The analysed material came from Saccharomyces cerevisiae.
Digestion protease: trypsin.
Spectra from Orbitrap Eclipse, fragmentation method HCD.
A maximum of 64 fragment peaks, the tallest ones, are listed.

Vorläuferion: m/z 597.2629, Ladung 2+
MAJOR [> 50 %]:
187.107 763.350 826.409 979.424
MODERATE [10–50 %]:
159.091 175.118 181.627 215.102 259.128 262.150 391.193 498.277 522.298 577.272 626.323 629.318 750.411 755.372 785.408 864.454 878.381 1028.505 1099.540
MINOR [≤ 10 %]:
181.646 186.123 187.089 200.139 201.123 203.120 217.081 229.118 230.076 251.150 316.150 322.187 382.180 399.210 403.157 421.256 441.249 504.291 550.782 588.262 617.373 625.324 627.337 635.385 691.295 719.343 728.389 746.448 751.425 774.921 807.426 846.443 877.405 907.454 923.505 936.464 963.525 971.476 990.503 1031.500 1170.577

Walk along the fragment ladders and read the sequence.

The 2+ precursor at m/z 597.2629 corresponds to a neutral mass of 1192.511 Da.

Stepping through the y ions from the C-terminus, beginning from water plus a proton (19.018):
y1 175.118: +156.100 = R
y2 262.150: +87.032 = S
y3 391.193: +129.043 = E
y4 577.272: +186.079 = W
y5 763.350: +186.078 = W
y6 878.381: +115.031 = D
y7 979.424: +101.043 = T
Whole peptide (MH+) minus the last y ion: 214.09 = tentatively D + V, order unknown

b series (read from the N-terminus; start 1.007, a proton):
b2 215.102: +214.095 = tentatively D + V, order unknown
b3 316.150: +101.048 = T

Sequence with mass gaps: [214.095 Da]TDWWESR.

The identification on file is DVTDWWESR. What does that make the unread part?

Gap 214.095 -> DV (214.095)
The peptide's calculated mass is 1192.515 Da.

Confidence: 99%
Annotation:
m/z 175.118: y1+
m/z 262.150: y2+
m/z 391.193: y3+
m/z 577.272: y4+
m/z 763.350: y5+
m/z 382.180: y5++
m/z 878.381: y6+
m/z 979.424: y7+
m/z 215.102: b2+
m/z 316.150: b3+
m/z 187.107: a2+
m/z 588.262: precursor-H2O++
m/z 201.123: VT internal
m/z 217.081: TD internal
m/z 403.157: TDW internal
m/z 159.091: immonium W